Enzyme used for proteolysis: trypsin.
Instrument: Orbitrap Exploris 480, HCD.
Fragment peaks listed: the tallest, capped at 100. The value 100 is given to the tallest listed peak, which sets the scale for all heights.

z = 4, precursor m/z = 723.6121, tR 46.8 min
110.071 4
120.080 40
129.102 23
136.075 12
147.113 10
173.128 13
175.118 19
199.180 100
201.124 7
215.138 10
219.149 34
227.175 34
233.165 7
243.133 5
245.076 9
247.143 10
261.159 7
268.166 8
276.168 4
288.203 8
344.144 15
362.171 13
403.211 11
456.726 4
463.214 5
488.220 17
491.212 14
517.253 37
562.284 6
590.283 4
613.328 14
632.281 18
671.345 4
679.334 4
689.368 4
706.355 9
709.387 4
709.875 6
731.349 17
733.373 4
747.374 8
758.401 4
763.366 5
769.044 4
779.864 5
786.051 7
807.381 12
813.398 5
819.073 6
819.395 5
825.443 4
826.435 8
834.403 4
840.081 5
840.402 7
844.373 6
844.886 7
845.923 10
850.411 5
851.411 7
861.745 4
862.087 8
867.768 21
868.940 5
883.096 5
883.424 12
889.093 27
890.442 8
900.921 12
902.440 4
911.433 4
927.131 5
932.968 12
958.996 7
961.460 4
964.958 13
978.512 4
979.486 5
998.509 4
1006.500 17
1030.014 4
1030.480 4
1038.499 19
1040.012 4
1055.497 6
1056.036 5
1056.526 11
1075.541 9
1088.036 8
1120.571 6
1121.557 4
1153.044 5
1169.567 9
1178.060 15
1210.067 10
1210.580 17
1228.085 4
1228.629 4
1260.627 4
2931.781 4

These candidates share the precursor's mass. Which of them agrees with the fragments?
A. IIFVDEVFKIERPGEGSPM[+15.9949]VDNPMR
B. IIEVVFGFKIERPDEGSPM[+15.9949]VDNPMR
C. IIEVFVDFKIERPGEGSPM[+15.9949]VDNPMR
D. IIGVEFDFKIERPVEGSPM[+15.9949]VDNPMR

The answer is IIFVDEVFKIERPGEGSPM[+15.9949]VDNPMR, option A. Matched b and y ions per candidate: 17 for A, 10 for B, 14 for C and 9 for D.

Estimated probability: 99%
Marked peaks: 120.080 -> Imm-F, 175.118 -> y1, 199.180 -> a2, 227.175 -> b2, 344.144 -> int(VDE), 362.171 -> int(FVD), 403.211 -> y3, 488.220 -> y8++, 491.212 -> int(FVDE), 517.253 -> y4, 632.281 -> y5, 731.349 -> y6, 779.864 -> y14++, 840.081 -> y22+++, 844.373 -> y15++, 889.093 -> y23+++, 900.921 -> y16++, 911.433 -> y8-CH4SO, 932.968 -> y17-CH4SO++, 958.996 -> b17++, 964.958 -> y17++, 1006.500 -> y18-CH4SO++, 1038.499 -> y18++, 1055.497 -> y10-CH4SO, 1056.036 -> y19-CH4SO++, 1088.036 -> y19++, 1210.067 -> y21++